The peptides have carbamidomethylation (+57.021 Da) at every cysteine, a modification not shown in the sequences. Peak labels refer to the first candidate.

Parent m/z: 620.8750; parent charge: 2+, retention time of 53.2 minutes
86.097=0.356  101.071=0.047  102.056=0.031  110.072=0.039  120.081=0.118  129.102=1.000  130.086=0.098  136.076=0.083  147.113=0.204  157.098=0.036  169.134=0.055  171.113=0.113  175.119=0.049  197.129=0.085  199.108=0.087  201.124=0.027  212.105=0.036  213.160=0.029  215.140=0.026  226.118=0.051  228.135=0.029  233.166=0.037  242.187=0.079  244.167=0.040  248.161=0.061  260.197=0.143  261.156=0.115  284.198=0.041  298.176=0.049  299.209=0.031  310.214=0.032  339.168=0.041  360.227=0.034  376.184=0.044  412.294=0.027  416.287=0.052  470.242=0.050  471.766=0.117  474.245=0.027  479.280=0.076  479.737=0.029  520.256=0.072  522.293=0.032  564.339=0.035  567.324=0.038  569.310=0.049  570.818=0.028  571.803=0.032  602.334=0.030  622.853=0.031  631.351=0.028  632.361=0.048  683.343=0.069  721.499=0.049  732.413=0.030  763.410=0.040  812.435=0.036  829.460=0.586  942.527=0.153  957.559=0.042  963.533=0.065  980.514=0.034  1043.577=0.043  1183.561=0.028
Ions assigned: y_1 at 147.11, y_2 at 261.16, y_3 at 360.23, y_4 at 520.26, y_6 at 732.41, y_7 at 829.46, y_8 at 957.56, y_8^2 at 479.28, y_10^2 at 564.34, b_2 at 171.11, b_3 at 284.20, b_4 at 412.29, b_7 at 721.50, y_1-H2O at 129.10, y_1-NH3 at 130.09, y_7-NH3 at 812.44, int(GLK) at 299.21, int(PIV) at 310.21, int(PIVC) at 470.24, int(PIVCV) at 569.31, immonium L/I at 86.10
First choice: IGLKPIVCVNK - 99%
PTMs: only the fixed ones; Calculated mass: 1239.7373 Da; Matched intensity: 58%; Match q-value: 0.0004; Protein match: Large ribosomal subunit assembly factor BipA (typA, A0ABX6EGF6); Protein positions: 117-127; Observed mass: 1239.735 Da

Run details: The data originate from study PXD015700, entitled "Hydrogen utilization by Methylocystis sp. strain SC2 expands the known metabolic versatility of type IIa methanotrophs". Organism(s): Methylocystis hydrogenophila. Sample conditions: strain: SC2; material: cells. Protease used: trypsin. Analysis was carried out on Q Exactive.